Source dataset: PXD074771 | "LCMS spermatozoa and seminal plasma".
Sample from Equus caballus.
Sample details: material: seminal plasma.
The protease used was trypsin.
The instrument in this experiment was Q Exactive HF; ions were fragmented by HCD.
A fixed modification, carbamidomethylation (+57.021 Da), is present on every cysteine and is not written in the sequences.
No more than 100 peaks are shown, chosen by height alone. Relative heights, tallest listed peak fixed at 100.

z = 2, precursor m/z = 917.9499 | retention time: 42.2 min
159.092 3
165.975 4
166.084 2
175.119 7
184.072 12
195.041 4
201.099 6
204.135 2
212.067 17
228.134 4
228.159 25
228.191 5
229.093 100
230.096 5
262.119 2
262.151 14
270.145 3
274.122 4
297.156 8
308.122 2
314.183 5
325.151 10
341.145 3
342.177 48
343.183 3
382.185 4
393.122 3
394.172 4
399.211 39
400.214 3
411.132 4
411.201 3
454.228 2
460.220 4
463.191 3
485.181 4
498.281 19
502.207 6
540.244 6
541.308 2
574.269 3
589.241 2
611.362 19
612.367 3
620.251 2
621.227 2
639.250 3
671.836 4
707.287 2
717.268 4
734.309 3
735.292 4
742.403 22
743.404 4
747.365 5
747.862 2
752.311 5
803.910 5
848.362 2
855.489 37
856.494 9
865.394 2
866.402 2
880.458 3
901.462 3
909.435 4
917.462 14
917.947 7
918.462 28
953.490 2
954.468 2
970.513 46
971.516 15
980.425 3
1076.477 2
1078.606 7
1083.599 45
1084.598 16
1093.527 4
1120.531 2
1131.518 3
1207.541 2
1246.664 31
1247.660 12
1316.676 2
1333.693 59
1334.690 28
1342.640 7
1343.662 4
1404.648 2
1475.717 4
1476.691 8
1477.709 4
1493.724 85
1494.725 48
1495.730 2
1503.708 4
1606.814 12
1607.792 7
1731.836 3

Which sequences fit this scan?
NNICSYLDLMLVHSR
Estimated confidence: 0.99

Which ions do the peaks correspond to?
229.093 b(2), 1493.724 y(12), 1333.693 y(11), 342.177 b(3), 1494.725 y(12) isotope, 970.513 y(8), 1083.599 y(9), 399.211 y(3), 855.489 y(7), 1246.664 y(10), 1334.690 y(11) isotope, 742.403 y(6), 498.281 y(4), 611.362 y(5), 212.067 b(2)-17, 1084.598 y(9) isotope, 971.516 y(8) isotope, 262.151 y(2), 1606.814 y(13), 1247.660 y(10) isotope, 325.151 b(3)-17, 856.494 y(7) isotope, 1476.691 y(12)-17, 175.119 y(1), 917.947 p^2, 502.207 b(4), 201.099 a(2), 747.365 y(12)^2, 752.311 b(6), 314.183 a(3), 803.910 y(13)^2, 230.096 b(2) isotope, 382.185 y(3)-17, 1475.717 y(12)-18, 228.134 internal NI, 485.181 b(4)-17, 909.435 p-17^2, 743.404 y(6) isotope, 411.132 internal CSY, 274.122 internal IC, 400.214 y(3) isotope, 612.367 y(5) isotope, 393.122 internal CSY-18, 343.183 b(3) isotope, 1495.730 y(12) 2nd isotope, 953.490 y(8)-17, 1076.477 b(9)-17, 747.862 y(12)^2 isotope, 848.362 b(7)-17, 1316.676 y(11)-17, 865.394 b(7), 866.402 b(7) isotope, 589.241 b(5)